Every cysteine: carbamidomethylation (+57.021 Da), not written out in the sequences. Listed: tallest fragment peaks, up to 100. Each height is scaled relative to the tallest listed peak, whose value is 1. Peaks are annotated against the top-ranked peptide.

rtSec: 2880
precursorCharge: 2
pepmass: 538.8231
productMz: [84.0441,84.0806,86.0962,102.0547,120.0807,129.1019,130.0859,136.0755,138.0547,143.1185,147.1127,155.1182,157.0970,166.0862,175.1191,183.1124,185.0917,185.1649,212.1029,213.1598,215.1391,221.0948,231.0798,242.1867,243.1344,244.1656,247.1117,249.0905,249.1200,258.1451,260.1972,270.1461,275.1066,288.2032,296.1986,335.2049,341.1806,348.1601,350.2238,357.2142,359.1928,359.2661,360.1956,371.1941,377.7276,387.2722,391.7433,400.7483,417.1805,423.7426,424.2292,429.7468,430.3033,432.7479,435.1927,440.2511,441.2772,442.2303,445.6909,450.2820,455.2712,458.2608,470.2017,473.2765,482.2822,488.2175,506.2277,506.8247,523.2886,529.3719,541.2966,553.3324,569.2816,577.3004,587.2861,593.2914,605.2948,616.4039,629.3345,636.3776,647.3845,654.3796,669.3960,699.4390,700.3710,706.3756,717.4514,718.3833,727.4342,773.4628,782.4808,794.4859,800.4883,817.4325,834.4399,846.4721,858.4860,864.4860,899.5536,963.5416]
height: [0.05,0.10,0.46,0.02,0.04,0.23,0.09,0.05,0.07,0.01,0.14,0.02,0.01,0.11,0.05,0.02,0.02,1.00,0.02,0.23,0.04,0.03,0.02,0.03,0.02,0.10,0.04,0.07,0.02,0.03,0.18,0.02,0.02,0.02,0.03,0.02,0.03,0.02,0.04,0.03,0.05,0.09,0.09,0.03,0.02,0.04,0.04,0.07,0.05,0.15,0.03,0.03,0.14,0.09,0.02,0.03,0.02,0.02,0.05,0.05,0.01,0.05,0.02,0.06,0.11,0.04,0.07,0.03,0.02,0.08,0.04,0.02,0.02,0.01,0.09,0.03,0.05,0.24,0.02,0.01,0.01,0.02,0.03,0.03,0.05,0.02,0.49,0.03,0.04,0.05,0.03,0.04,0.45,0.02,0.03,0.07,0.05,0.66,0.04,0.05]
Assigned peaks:
| m/z | ion |
|---|---|
| 84.0806 | immonium K-NH3 |
| 86.0962 | immonium L/I |
| 129.1019 | y1-H2O |
| 130.0859 | y1-NH3 |
| 147.1127 | y1 |
| 185.1649 | a2 |
| 213.1598 | b2 |
| 221.0948 | int. M(+15.99)T-CO |
| 231.0798 | int. M(+15.99)T-H2O |
| 242.1867 | y2-H2O |
| 247.1117 | int. VM(+15.99) |
| 249.0905 | int. M(+15.99)T |
| 258.1451 | int. SVA |
| 260.1972 | y2 |
| 296.1986 | b3-CH4SO |
| 348.1601 | int. VM(+15.99)T |
| 350.2238 | y7-H2O++ |
| 357.2142 | int. SVAV |
| 359.2661 | y3 |
| 360.1956 | b3 |
| 400.7483 | y8-CH4SO++ |
| 423.7426 | y8-H2O++ |
| 424.2292 | y8-NH3++ |
| 430.3033 | y4 |
| 432.7479 | y8++ |
| 435.1927 | int. VM(+15.99)TS |
| 450.2820 | y9-CH4SO++ |
| 473.2765 | y9-H2O++ |
| 482.2822 | y9++ |
| 506.8247 | p-CH4SO++ |
| 529.3719 | y5 |
| 616.4039 | y6 |
| 629.3345 | b6-H2O |
| 654.3796 | b7-CH4SO |
| 699.4390 | y7-H2O |
| 700.3710 | b7-H2O |
| 717.4514 | y7 |
| 718.3833 | b7 |
| 800.4883 | y8-CH4SO |
| 846.4721 | y8-H2O |
| 864.4860 | y8 |
| 899.5536 | y9-CH4SO |
What it could be:
* LVM(+15.99)TSVAVLK (99%)
Modifications: oxidation on M3
Chemical formula: C48H89N11O14S
Monoisotopic mass: 1075.6311 Da
Mass error: +0.5 ppm
Bonds covered: 9 of 9
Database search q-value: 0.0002
Neutral mass: 1075.632 Da
Likely interfering peptide: IEQLFSDPK, charge 2, m/z 538.79; its peaks: b2 243.1344, y2 244.1656, y3 359.1928, b3 371.1941, y5 593.2914, y6 706.3756, y7 834.4399

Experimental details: Sample: Lathyrus oleraceus. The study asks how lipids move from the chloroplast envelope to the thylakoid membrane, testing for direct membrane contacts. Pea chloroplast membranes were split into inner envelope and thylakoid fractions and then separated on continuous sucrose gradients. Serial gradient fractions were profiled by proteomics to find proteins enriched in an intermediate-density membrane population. Conditions of this sample: material: chloroplast membrane fraction; extract: sucrose gradient membrane fraction, in-gel tryptic digest. The proteins were cleaved with trypsin. Spectrometer: Orbitrap Eclipse.